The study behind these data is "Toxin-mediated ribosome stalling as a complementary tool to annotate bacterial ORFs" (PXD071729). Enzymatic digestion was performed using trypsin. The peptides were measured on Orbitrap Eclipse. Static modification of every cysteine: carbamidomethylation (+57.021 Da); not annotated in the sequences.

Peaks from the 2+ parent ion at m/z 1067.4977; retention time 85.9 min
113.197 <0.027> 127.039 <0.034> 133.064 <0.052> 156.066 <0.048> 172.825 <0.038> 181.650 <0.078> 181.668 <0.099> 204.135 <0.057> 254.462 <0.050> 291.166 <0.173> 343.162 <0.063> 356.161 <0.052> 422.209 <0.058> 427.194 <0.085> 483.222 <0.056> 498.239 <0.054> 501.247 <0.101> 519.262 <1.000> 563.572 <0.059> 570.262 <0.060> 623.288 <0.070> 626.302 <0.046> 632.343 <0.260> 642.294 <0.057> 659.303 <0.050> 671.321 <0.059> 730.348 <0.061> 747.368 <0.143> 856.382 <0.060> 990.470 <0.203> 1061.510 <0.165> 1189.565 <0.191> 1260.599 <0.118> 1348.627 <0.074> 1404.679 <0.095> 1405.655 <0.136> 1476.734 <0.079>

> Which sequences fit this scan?
DAVGSGTAAGSAGAAGWDLPMSGK (secure)

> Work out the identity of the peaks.
204.135 (y2); 291.166 (y3); 343.162 (b4); 422.209 (y4); 501.247 (y5-H2O); 519.262 (y5); 570.262 (b7-H2O); 632.343 (y6); 659.303 (b8); 730.348 (b9); 747.368 (y7); 856.382 (b11-H2O); 990.470 (y9); 1061.510 (y10); 1189.565 (y12); 1260.599 (y13); 1404.679 (y15)